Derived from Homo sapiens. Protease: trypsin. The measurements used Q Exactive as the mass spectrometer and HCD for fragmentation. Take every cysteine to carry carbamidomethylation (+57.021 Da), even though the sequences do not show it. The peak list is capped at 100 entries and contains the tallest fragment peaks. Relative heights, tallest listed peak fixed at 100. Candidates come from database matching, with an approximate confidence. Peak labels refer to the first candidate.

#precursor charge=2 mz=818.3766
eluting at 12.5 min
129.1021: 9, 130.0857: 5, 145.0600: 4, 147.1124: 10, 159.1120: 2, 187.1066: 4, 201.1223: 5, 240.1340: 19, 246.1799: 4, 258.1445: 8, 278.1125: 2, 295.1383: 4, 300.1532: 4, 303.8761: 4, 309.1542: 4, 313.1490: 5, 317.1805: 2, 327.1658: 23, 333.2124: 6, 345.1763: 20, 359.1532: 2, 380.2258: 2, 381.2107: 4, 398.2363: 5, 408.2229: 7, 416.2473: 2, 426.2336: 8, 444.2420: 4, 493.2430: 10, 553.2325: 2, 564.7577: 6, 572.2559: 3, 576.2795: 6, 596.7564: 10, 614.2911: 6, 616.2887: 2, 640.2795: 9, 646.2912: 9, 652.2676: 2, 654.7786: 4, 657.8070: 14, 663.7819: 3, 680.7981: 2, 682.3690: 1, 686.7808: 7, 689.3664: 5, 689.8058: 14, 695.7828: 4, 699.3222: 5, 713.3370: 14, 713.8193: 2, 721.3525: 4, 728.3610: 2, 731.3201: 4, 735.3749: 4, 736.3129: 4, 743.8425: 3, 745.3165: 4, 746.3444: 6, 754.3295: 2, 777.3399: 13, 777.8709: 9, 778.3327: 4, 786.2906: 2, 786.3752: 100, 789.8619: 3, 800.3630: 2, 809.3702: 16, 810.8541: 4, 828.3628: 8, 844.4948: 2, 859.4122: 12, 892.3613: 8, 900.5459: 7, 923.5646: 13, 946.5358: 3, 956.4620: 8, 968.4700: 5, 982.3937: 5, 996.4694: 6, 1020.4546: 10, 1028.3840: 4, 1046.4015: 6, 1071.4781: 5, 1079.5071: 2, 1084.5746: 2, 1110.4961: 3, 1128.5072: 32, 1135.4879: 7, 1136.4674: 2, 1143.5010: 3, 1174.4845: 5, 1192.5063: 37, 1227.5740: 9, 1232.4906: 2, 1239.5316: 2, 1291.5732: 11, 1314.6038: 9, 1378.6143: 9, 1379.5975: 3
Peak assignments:
129.1021 → y1-H2O
130.0857 → y1-NH3
145.0600 → b2
147.1124 → y1
159.1120 → internal SV-CO
187.1066 → internal SV
201.1223 → internal SL
240.1340 → b3-H2O
246.1799 → y2
258.1445 → b3
317.1805 → a4
327.1658 → b4-H2O
333.2124 → y3
345.1763 → b4
359.1532 → internal DKD
416.2473 → a5
426.2336 → b5-H2O
444.2420 → b5
493.2430 → y4
564.7577 → y10-CH4SO^2
572.2559 → b11^2
576.2795 → y5-CH4SO
596.7564 → y10^2
614.2911 → y11-CH4SO^2
616.2887 → b7
640.2795 → y5
646.2912 → y11^2
652.2676 → b12^2
657.8070 → y12-CH4SO^2
680.7981 → y12-H2O^2
686.7808 → b13-H2O^2
689.8058 → y12^2
695.7828 → b13^2
713.3370 → y6-CH4SO
736.3129 → b14-H2O^2
745.3165 → b14^2
746.3444 → y13^2
777.3399 → y6
786.3752 → precursor-CH4SO^2
789.8619 → y14^2
809.3702 → precursor-H2O^2
828.3628 → y7-CH4SO
859.4122 → b9
892.3613 → y7
956.4620 → y8-CH4SO
968.4700 → a10
996.4694 → b10
1020.4546 → y8
1071.4781 → y9-CH4SO
1079.5071 → b11-CH4SO
1128.5072 → y10-CH4SO
1135.4879 → y9
1143.5010 → b11
1174.4845 → y10-H2O
1192.5063 → y10
1227.5740 → y11-CH4SO
1239.5316 → b12-CH4SO
1291.5732 → y11
1314.6038 → y12-CH4SO
1378.6143 → y12
Proposed peptide: GSLSVGDKDHM[Oxidation]CSVK
Estimated confidence: firm, 99%
Modifications: oxidation on M11
Chemical formula: C65H110N20O25S2
Theoretical neutral mass: 1634.7392 Da
Precursor error: -0.4 ppm
Explained intensity: 80%
Protein: Prostacyclin synthase (PTGIS, Q16647)
Taxon: Homo sapiens
Order not shown by the fragments: none